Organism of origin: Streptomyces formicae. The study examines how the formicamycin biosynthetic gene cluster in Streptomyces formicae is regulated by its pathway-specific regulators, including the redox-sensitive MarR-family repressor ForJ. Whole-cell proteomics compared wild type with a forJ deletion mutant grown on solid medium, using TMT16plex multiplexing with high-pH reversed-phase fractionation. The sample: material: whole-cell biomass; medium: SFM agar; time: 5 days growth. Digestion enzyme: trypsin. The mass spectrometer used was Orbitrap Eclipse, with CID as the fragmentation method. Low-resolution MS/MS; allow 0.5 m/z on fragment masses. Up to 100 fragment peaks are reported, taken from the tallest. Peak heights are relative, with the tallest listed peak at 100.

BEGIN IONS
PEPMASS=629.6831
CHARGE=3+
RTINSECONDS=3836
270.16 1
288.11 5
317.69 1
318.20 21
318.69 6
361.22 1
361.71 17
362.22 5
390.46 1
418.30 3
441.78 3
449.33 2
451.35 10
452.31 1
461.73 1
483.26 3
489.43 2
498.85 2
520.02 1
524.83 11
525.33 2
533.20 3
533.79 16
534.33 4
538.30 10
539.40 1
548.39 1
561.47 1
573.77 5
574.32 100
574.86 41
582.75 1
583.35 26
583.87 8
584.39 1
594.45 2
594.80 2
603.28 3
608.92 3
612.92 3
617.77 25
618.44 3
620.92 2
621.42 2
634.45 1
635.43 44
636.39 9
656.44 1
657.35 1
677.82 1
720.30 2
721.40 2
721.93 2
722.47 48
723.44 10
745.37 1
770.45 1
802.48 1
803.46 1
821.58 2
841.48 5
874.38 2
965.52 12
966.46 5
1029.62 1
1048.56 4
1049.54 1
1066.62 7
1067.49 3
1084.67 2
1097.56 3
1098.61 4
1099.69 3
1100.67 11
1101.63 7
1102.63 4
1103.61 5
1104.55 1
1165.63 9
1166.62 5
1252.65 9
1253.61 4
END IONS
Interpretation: [+304.2071]-DIPDGYTVSPSK[+304.2071]
Reliability: 99%
Modified residues: a TMTpro tag on the N-terminus and a TMTpro tag on K12; Elemental formula: C72[13C]14H137N15[15N]4O27; Explained intensity: 70%; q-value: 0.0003; Species: Streptomyces formicae; Residues whose order the peaks leave open: D1-I2, P3-Y6
Interpreted peaks: [(451.35, "y1"), (538.30, "y2"), (635.43, "y3"), (318.20, "y3²⁺"), (722.47, "y4"), (361.71, "y4²⁺"), (821.58, "y5"), (533.20, "b2"), (965.52, "b6"), (483.26, "b6²⁺"), (1066.62, "b7"), (533.79, "b7²⁺"), (1165.63, "b8"), (583.35, "b8²⁺"), (1252.65, "b9"), (1048.56, "b7-H2O"), (524.83, "b7-H2O²⁺"), (574.32, "b8-H2O²⁺"), (617.77, "b9-H2O²⁺"), (452.31, "y1+i"), (539.40, "y2+i"), (636.39, "y3+i"), (723.44, "y4+i"), (966.46, "b6+i"), (1049.54, "b7-H2O+i"), (1067.49, "b7+i"), (1166.62, "b8+i"), (1253.61, "b9+i")]